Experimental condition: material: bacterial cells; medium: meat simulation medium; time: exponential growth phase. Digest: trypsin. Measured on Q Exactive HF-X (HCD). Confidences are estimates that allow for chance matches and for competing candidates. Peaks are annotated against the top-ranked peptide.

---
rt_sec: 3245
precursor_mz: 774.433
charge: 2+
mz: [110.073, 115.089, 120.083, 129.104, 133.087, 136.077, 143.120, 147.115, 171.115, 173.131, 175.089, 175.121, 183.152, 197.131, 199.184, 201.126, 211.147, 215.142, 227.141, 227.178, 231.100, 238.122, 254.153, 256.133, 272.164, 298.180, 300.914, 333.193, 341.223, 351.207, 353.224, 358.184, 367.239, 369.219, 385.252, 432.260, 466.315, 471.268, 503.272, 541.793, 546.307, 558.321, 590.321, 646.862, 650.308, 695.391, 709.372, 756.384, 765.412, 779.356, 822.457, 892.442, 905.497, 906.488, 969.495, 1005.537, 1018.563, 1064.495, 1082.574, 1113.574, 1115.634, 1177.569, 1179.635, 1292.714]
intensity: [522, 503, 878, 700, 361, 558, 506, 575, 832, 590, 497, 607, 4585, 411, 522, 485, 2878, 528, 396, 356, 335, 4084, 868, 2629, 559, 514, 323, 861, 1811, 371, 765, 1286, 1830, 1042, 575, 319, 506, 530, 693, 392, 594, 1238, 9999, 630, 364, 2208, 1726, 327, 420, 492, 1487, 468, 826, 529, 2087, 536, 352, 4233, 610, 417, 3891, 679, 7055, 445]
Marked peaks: 175.121 = y1, 333.193 = y3, 432.260 = y4, 546.307 = y5, 709.372 = y6, 822.457 = y7, 969.495 = y8, 1082.574 = y9, 541.793 = y9^2, 1179.635 = y10, 590.321 = y10^2, 1292.714 = y11, 646.862 = y11^2, 695.391 = y12^2, 256.133 = b3, 369.219 = b4, 905.497 = y8-CH4SO, 1115.634 = y10-CH4SO, 558.321 = y10-CH4SO^2, 238.122 = b3-H2O, 351.207 = b4-H2O, 341.223 = a4, 183.152 = int PL-CO, 211.147 = int PL, 298.180 = int SPL, 358.184 = int PIM[+15.9949], 471.268 = int LPIM[+15.9949], 136.077 = imm. Y
Possible peptides:
#1 ASPLPIM[+15.9949]IYNVSAR [strong]
Modified residues: oxidation on M7
Monoisotopic mass: 1546.8177 Da
Matched intensity: 70%
Taxon: Carnobacterium maltaromaticum
Order not shown by the fragments: A1-S2, S12-A13
Likely co-fragmented peptide: GITVGDLIEM[+15.9949]PQMK (2+, m/z 774.41): 147.115 = y1, 171.115 = b2, 272.164 = b3, 503.272 = y4, 650.308 = y5, 779.356 = y6, 892.442 = y7, 1177.569 = y10